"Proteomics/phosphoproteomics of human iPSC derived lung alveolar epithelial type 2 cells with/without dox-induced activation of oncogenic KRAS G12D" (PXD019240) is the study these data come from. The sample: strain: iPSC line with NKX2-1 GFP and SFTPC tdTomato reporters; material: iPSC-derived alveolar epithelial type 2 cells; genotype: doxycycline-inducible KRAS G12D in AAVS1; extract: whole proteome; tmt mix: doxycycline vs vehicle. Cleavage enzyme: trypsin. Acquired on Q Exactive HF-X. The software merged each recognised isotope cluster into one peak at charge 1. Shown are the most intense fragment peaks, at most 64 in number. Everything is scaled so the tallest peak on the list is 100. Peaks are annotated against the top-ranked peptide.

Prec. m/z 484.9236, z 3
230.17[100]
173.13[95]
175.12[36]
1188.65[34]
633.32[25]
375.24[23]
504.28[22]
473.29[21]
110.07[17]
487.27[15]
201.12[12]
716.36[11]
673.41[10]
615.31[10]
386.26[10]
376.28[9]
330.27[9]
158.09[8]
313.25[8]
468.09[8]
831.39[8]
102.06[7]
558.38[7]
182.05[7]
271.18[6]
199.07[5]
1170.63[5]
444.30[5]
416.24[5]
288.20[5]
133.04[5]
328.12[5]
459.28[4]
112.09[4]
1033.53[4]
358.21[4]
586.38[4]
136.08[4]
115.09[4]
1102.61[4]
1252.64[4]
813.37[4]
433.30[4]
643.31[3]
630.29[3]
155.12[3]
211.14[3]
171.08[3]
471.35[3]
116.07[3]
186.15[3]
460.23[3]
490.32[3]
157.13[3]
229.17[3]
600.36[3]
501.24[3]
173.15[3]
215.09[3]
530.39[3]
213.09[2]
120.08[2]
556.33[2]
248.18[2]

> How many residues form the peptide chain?
The peptide has 10 residues.

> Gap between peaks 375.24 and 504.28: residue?
Subtraction gives 129.04, which matches the residue mass of glutamate (E) (129.04).

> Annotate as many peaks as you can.
175.12 y1 +R
288.20 y2 +I
375.24 y3 +S
504.28 y4 +E
633.32 y5 +E
1252.64 y8 +K[TMT6plex]DM[Oxidation]
201.12 b2 +SL
558.38 b3 +K[TMT6plex]
673.41 b4 +D
158.09 y1-NH3
271.18 y2-NH3
358.21 y3-NH3
615.31 y5-H2O
716.36 y6-CH4SO
831.39 y7-CH4SO
1188.65 y8-CH4SO
173.13 a2
530.39 a3
471.35 int LK[TMT6plex]
473.29 int K[TMT6plex]D
586.38 int LK[TMT6plex]D
102.06 Imm-E
112.09 Imm-R-NH3
230.17 tag ion

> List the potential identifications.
{"SLK[TMT6plex]DM[Oxidation]EESIR": "99%"}

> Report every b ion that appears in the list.
b2, b3 and b4.

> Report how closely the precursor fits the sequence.
Using the theoretical m/z of 484.9237, one obtains an error of -0.2 ppm.

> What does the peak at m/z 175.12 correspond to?
m/z: 175.12 | Ion: y1 | Description: the last residue (R), charge 1+